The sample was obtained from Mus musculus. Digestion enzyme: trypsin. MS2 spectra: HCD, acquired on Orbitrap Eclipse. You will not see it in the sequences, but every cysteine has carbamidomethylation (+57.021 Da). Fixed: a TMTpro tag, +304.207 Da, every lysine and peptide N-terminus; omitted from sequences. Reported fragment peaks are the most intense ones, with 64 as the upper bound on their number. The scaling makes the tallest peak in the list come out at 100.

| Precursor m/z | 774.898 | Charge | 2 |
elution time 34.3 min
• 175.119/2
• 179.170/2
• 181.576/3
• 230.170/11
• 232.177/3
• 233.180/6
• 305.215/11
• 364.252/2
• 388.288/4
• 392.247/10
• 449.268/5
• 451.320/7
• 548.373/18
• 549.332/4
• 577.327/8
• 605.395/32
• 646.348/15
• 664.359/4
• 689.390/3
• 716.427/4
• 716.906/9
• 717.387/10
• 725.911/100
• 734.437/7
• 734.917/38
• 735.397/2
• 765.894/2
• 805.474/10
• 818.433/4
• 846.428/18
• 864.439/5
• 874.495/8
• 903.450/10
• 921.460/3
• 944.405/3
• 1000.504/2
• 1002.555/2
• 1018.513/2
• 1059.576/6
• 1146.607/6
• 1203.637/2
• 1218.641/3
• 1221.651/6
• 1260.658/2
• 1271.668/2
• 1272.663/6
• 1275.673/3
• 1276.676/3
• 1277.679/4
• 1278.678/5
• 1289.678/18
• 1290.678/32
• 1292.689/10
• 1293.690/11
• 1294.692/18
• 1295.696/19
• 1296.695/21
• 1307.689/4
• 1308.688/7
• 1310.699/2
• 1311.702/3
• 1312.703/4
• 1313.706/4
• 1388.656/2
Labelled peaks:
y1 +K	451.320
y2 +P	548.373
y3 +G	605.395
y4 +E	734.437
y5 +A	805.474
b1 +S	392.247
b2 +G	449.268
b3 +Q	577.327
b6 +S(ph)AE	944.405
y4-H2O	716.427
y6-H3PO4	874.495
y7-H3PO4	1002.555
y8-H3PO4	1059.576
b4-H3PO4	646.348
b5-H3PO4	717.387
b6-H3PO4	846.428
b7-H3PO4	903.450
b8-H3PO4	1000.504
a1	364.252
a3	549.332
prec-H3PO4²⁺	725.911
prec-H2O²⁺	765.894
intact tag	305.215
Ranking: {"SGQS(ph)AEGPK": "99%"}
Modified residues: phosphorylation on S4
Formula: C50[13C]14H108N13[15N]4O24P
Matched intensity: 50%
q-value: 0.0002
Protein match: Alpha-protein kinase 1 (Alpk1, Q9CXB8)
Location: 867-875
Neutral mass: 1547.781 Da
Order taken from the database: none